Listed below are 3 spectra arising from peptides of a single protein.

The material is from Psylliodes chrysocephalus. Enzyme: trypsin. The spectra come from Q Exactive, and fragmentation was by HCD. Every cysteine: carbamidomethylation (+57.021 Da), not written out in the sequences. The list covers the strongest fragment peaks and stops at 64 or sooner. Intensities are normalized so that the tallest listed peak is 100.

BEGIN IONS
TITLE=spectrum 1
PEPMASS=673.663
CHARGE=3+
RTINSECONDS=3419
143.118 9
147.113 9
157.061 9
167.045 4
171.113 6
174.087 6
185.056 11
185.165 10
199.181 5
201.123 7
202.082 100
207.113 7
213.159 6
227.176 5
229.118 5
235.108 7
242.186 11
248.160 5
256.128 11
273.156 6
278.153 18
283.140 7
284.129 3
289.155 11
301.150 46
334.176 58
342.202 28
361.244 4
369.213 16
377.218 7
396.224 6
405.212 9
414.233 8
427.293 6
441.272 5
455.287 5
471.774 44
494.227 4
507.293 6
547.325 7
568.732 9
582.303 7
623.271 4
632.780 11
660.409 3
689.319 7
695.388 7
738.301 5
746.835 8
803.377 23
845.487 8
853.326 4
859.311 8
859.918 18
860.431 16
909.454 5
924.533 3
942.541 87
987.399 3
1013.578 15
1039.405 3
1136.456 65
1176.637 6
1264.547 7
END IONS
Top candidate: SNVILDIKPWDDETDMK 0.99
Peak identities: 147.113 y1, 174.087 a2, 185.056 b2-NH3, 185.165 internal-VI-CO, 199.181 internal-IL-CO, 201.123 internal-LD-CO, 202.082 b2, 213.159 internal-VI, 227.176 internal-IL, 229.118 internal-LD, 242.186 internal-IK, 273.156 a3, 278.153 y2, 283.140 b3-H2O, 301.150 b3, 342.202 internal-ILD, 396.224 b4-H2O, 414.233 b4, 441.272 internal-VILD, 455.287 internal-ILDI, 494.227 y4, 568.732 y9(2+), 623.271 y5, 632.780 y10(2+), 689.319 y11(2+), 738.301 y6, 746.835 y12(2+), 803.377 y13(2+), 853.326 y7, 859.918 y14(2+), 909.454 y15(2+), 1039.405 y8, 1136.456 y9, 1264.547 y10
Likely co-fragmented peptide: GLYAPGQLWLTK/2 at m/z 673.88, with 171.113 b2, 248.160 y2, 334.176 b3, 361.244 y3, 405.212 b4, 547.325 y4, 660.409 y5, 845.487 y7, 942.541 y8, 1013.578 y9, 1176.637 y10

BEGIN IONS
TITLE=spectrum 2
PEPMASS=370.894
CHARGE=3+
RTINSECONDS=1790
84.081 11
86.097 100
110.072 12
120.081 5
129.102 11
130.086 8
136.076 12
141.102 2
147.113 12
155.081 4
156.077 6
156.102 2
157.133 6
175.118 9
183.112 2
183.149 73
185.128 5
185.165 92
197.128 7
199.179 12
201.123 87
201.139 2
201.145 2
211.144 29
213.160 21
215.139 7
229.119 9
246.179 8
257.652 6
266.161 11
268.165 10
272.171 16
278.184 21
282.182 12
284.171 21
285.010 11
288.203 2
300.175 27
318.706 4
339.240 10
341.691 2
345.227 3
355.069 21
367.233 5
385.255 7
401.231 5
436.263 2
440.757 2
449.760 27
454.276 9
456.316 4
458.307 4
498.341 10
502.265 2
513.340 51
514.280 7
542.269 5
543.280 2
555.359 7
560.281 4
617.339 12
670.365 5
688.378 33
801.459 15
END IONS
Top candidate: LVPLAYGIHK 0.99
Peak identities: 84.081 imm. K-NH3, 86.097 imm. L/I, 110.072 imm. H, 129.102 y1-H2O, 130.086 y1-NH3, 136.076 imm. Y, 147.113 y1, 185.165 a2, 213.160 b2, 266.161 y2-H2O, 282.182 internal-PLA, 284.171 y2, 300.175 y8(3+), 401.231 y7(2+), 436.263 y4-H2O, 449.760 y8(2+), 454.276 y4, 502.265 internal-PLAYG, 617.339 y5, 688.378 y6, 801.459 y7

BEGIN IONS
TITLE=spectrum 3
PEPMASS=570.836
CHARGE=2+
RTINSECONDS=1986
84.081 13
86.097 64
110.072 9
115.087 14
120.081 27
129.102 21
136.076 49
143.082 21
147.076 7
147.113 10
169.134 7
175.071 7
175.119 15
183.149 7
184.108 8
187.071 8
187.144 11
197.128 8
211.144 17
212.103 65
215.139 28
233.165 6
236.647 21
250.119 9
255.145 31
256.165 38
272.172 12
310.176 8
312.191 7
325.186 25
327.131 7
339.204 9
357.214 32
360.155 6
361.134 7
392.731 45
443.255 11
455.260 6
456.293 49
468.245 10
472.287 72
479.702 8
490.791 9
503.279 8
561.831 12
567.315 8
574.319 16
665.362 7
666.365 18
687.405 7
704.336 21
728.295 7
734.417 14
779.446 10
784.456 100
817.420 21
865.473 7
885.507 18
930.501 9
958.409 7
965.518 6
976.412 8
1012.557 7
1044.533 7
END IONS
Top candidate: AALTPLAGEVAK 0.99
Peak identities: 84.081 imm. K-NH3, 86.097 imm. L/I, 115.087 a2, 129.102 y1-H2O, 143.082 b2, 147.113 y1, 256.165 b3, 312.191 internal-LTP, 339.204 b4-H2O, 357.214 b4, 392.731 y8(2+), 443.255 y9(2+), 468.245 internal-PLAGE, 490.791 y10-H2O(2+), 503.279 y5, 561.831 precursor-H2O(2+), 567.315 internal-PLAGEV, 574.319 y6, 687.405 y7, 784.456 y8, 885.507 y9

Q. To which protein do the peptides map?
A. Elongation factor 1-delta (PSYICH_LOCUS4409, A0A9P0CMZ4).

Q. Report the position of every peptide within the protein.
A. AALTPLAGEVAK (30-41), SNVILDIKPWDDETDMK (168-184), LVPLAYGIHK (205-214).

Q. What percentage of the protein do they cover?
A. Coverage: 39 of 253 residues, 15%.